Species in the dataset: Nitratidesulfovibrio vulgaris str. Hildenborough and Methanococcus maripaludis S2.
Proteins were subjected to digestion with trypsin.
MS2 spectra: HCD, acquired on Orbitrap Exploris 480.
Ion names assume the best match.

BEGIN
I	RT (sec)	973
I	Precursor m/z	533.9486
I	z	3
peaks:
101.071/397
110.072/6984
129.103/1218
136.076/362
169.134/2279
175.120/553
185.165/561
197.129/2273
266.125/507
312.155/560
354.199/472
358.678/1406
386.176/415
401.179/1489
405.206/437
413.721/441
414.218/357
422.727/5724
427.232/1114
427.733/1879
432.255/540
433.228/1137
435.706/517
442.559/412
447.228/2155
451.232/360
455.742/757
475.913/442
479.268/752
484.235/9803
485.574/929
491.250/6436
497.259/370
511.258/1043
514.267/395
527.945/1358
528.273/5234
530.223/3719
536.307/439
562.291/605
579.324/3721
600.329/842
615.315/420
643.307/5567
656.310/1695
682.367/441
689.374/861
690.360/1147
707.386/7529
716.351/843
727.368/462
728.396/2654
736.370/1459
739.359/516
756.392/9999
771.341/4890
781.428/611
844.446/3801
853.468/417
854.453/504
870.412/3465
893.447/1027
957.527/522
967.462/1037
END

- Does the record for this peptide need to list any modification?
  The answer is no.

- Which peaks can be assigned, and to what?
  432.255: y3
579.324: y4
707.386: y5
354.199: y5 2+
844.446: y6
422.727: y6 2+
957.527: y7
479.268: y7 2+
600.329: y9 2+
401.179: b3
530.223: b4
643.307: b5
756.392: b6
893.447: b7
447.228: b7 2+
511.258: b8 2+
727.368: b11 2+
129.103: y1-H2O
689.374: y5-H2O
690.360: y5-NH3
413.721: y6-H2O 2+
739.359: b6-NH3
615.315: a5
728.396: a6
527.945: p-H2O 3+
528.273: p-NH3 3+
266.125: internal-HQ
101.071: immonium Q
110.072: immonium H

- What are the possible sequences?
  REDELLHQFREK
Certainty: 99%
Competing matches: nothing close